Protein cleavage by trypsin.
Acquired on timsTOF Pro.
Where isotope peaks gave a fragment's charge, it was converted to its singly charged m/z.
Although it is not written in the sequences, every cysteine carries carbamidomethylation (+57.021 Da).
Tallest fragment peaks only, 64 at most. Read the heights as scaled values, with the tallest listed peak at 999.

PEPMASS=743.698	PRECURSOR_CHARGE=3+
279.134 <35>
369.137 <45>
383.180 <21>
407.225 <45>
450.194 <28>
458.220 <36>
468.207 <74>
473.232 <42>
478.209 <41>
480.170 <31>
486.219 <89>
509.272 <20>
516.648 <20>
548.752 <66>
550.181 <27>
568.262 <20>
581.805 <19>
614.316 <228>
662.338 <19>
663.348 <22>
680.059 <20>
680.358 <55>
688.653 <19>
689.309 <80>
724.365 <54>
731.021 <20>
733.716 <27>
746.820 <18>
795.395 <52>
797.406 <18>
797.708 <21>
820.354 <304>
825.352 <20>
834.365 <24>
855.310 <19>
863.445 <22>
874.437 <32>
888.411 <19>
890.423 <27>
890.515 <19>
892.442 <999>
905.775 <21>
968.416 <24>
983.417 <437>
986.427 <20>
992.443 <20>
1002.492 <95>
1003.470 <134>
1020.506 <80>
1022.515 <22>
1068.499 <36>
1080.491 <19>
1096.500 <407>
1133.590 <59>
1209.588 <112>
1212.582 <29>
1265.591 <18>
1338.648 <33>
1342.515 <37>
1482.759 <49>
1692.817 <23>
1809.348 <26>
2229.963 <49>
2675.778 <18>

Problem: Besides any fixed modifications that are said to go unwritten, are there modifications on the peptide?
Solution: No, there is none to report.

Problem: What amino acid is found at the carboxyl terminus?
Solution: Tyrosine (Y)

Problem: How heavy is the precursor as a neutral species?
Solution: Neutral mass = 3 × (m/z − 1.00728) = 2228.072 Da.

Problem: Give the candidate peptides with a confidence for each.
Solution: KGGETSEMYLIQPDSSVKPY
ID confidence: 0.99
Lower-ranked matches: n/a

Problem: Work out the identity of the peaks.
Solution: 279.13 y2; 407.23 y3; 473.23 b5; 486.22 int(PDSSV); 548.75 b10^2+; 614.32 int(PDSSVK); 662.34 y6-H2O; 663.35 y6-NH3; 680.36 y6; 689.31 b7; 795.40 y7; 820.35 b8; 874.44 y8-H2O; 892.44 y8; 983.42 b9; 1002.49 y9-H2O; 1003.47 y9-NH3; 1020.51 y9; 1068.50 a10; 1096.50 b10; 1133.59 y10; 1209.59 b11

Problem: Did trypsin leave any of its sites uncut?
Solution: 1, after K1.

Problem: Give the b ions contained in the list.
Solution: b5, b7, b8, b9, b10 and b11.